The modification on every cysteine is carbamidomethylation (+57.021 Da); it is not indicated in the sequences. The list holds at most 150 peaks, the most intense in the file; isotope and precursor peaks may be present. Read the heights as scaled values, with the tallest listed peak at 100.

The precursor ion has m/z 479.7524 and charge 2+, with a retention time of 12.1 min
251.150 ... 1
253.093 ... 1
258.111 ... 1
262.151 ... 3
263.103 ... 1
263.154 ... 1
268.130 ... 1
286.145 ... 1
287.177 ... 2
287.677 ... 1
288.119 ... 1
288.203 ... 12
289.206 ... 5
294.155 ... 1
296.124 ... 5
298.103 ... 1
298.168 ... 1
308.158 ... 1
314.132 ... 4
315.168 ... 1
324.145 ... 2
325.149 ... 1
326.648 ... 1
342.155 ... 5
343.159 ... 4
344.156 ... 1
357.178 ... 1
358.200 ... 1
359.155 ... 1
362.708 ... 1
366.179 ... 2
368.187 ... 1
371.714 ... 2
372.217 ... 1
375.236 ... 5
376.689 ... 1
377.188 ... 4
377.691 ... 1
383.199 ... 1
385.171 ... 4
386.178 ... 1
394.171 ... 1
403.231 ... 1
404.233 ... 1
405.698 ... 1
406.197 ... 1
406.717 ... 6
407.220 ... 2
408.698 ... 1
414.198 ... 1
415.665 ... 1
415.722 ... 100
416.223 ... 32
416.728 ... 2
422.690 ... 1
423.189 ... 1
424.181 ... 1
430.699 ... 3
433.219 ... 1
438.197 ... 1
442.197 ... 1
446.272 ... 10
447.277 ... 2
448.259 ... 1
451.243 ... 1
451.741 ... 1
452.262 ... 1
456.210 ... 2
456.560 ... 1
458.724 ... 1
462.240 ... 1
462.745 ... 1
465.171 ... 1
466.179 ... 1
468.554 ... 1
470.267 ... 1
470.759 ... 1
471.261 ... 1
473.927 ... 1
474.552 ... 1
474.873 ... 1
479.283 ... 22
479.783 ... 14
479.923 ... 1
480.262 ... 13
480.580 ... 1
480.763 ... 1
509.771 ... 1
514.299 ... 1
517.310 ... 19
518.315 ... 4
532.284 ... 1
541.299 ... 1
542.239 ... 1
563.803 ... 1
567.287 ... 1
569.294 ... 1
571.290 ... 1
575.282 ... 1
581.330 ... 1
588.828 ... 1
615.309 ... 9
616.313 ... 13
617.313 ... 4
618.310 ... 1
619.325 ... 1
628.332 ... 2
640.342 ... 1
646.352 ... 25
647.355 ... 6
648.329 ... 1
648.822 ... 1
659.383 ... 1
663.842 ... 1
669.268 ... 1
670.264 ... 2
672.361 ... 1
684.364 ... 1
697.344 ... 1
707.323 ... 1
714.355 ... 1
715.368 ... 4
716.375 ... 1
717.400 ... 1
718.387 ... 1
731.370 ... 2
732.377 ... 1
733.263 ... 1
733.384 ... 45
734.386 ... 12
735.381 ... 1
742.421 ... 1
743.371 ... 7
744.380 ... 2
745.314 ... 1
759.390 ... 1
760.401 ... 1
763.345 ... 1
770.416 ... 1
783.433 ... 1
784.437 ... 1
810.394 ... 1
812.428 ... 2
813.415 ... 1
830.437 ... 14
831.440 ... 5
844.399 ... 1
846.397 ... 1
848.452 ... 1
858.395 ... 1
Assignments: y2 262.151; y3 375.236; y4 446.272; y5 517.310; y6 646.352; y7 733.384; y8 830.437; y8^2 415.722; y9^2 451.243; b5 442.197; y6-NH3^2 315.168; y7-H2O 715.368; y8-H2O 812.428; y8-NH3 813.415; y8-H2O^2 406.717; b5-H2O 424.181; a5 414.198; SEA internal 288.119; PSE-H2O internal 296.124; PSE internal 314.132; SEAA internal 359.155; APSE internal 385.171; PSEAA internal 456.210; PSEAAL internal 569.294; y2 iso1 263.154; y8-H2O^2 iso1 407.220; y8^2 iso1 416.223; y8^2 iso2 416.728; y4 iso1 447.277; y9^2 iso1 451.741; y5 iso1 518.315; y6 iso1 647.355; y7-H2O iso1 716.375; y7 iso1 734.386; y8 iso1 831.440
Assignment: GAPSEAALSR [0.99]
Chemical formula: C39H67N13O15
Calculated monoisotopic mass: 957.4880 Da
Share of listed intensity explained: 62%
Backbone bonds with an ion: 8 of 9
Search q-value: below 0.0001
Protein match: Protein kinase domain protein (MXAN_2077, Q1DAL7)
Protein positions: 456-465
Measured neutral mass: 957.490 Da
Likely also present: FGHPDDLR (2+, m/z 478.73): y2 288.203; b3 342.155; y3 403.231; y5 615.309; b6 669.268

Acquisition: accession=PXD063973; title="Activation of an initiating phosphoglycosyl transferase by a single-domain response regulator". The sample was obtained from Myxococcus xanthus DK 1622. Sample conditions: strain: DK1622 background; material: cells. enzyme=trypsin. The instrument in this experiment was Orbitrap Exploris 480; ions were fragmented by HCD.